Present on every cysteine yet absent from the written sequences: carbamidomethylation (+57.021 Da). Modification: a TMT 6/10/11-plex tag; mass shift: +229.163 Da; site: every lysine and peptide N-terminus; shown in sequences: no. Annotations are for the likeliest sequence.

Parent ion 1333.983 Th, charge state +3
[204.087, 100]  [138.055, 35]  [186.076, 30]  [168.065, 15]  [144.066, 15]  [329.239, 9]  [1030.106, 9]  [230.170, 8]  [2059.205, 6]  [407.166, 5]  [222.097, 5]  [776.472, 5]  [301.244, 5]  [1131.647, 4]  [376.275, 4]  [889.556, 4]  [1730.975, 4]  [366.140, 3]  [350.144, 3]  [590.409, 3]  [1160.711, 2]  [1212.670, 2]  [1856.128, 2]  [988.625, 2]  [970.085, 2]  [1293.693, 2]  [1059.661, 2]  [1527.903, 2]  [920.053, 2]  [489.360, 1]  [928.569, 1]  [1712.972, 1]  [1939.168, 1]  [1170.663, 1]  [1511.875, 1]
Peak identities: {"oxonium HexNAc fragment": 138.055, "oxonium HexNAc fragment": 144.066, "oxonium HexNAc-2H2O": 168.065, "oxonium HexNAc-H2O": 186.076, "oxonium HexNAc": 204.087, "intact tag": 230.170, "a1": 301.244, "b1": 329.239, "oxonium HexHexNAc": 366.140, "y1": 376.275, "y2": 489.360, "y3": 590.409, "y5": 776.472, "y6": 889.556, "Y0²⁺": 928.569, "y7": 988.625, "Y1²⁺": 1030.106, "y8": 1059.661, "Y2²⁺": 1131.647, "y9": 1160.711, "Y3²⁺": 1212.670, "Y4²⁺": 1293.693, "y13": 1527.903, "Y0": 1856.128, "Y1": 2059.205}
First choice: VPGNVTAVLGETLK, glycosylated (about 2143 Da of glycan, composition uncertain), taking the precursor as the M+1 isotope peak
Estimated confidence: probable
Observed mass: 3998.927 Da

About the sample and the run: Organism(s): Homo sapiens. Conditions of this sample: material: lung tissue; clinical group: never-smoker lung adenocarcinoma without EGFR or ALK alteration; extract: tryptic peptides, high-pH reversed-phase fraction, global proteome; fraction: 6. Protein cleavage by trypsin. Mass spectrometer Q Exactive, fragmentation HCD.